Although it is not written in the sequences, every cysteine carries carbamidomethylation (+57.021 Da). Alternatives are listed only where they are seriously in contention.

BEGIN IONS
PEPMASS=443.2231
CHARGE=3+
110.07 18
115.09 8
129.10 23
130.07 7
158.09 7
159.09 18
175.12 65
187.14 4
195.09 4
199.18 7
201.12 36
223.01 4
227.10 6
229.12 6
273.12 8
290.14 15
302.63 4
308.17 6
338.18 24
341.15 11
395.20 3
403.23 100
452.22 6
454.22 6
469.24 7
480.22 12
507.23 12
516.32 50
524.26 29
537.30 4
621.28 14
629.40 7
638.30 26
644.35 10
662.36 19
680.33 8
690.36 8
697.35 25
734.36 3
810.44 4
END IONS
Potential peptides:
* N[Deamidated]GLHGPLNWYR, 0.95
Modifications: deamidation on N1
Monoisotopic mass: 1326.6469 Da
Error: +0.4 ppm
Explained intensity: 42%
Bond coverage: 5 of 10
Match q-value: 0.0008
Protein: AB hydrolase-1 domain-containing protein (BJF96_g9149, A0A2J8FL27)
Location: 242-252
Protein's organism: Verticillium dahliae
Observed mass: 1326.647 Da
Residues the ladder does not order: N1-G5, P6-L7
Assignments:
y1	175.12
y2	338.18
y3	524.26
y4	638.30
b5	480.22
b7	690.36
y1-NH3	158.09
y3-NH3	507.23
y4-NH3	621.28
y5-NH3	734.36
a5	452.22
a7	662.36
internal-GLH	308.17
imm(H)	110.07
imm(W)	159.09

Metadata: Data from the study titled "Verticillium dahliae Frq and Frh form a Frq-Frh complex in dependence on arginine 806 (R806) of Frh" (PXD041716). Source organism: Verticillium dahliae JR2. Recorded for this sample: strain: JR2; material: mycelium; medium: simulated xylem medium; time: 2 days; extract: GFP pull-down eluate. The protease used was trypsin. Run on Q Exactive HF. The peak lists were processed by MaxQuant, which moves fragments of known charge to their 1+ m/z.